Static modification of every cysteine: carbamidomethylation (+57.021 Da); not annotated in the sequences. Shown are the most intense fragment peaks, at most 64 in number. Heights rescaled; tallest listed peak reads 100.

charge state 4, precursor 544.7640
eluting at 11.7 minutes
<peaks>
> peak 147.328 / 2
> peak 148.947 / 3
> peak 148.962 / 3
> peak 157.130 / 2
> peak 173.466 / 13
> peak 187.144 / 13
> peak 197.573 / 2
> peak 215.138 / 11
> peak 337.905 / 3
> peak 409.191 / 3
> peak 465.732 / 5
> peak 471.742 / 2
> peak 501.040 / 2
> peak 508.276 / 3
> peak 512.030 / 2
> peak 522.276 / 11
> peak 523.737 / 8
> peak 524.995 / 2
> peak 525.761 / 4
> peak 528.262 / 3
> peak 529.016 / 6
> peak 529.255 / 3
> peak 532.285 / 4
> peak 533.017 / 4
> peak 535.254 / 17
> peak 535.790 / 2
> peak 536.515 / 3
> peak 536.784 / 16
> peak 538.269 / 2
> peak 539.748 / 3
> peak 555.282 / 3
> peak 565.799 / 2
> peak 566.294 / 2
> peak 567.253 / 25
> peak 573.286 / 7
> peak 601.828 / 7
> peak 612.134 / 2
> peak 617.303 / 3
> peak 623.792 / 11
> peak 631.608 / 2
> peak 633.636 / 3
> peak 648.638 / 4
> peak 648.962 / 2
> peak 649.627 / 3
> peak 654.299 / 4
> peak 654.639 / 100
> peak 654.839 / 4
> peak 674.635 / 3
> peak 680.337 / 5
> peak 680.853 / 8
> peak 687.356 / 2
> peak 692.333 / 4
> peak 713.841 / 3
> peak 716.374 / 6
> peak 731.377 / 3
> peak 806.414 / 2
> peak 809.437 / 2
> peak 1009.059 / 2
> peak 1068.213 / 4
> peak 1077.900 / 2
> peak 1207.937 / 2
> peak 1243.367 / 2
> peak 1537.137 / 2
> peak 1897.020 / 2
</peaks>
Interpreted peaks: y10++ 523.737; y11++ +S 567.253; y12++ +L 623.792; y13++ +L 680.337; y15+++ +PM[Oxidation] 535.254; y18+++ +DKD 654.639; y19+++ +L 692.333; b2 +TL 215.138; b5 +DKD 573.286; b7++ +PM[Oxidation] 409.191; b8++ +L 465.732; b9++ +L 522.276; a2 187.144
Peptide: TLDKDPM[Oxidation]LLSGTHVM[Oxidation]EGSGR
ID confidence: high, 90%
Alternative assignments: nothing close
Mods: oxidation on M7 and oxidation on M15; Chemical formula: C89H150N26O33S2; Calculated monoisotopic mass: 2175.0300 Da; Error: -1.4 ppm; Matched intensity: 55%; Bond coverage: 7 of 19; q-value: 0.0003; Organism: Mus musculus; Order not shown by the fragments: D3-D5, P6-M7, G11-R20

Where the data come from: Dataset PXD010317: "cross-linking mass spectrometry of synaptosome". Sample from Mus musculus. The sample: run type: fraction series; strain: C57BL/6; material: hippocampus; extract: synaptosome fraction; treatment: DSSO cross-linking; fraction: SCX fraction 18. Digestion protease: trypsin. The fragmentation method was CID, and the measurements were made on LTQ Orbitrap Elite.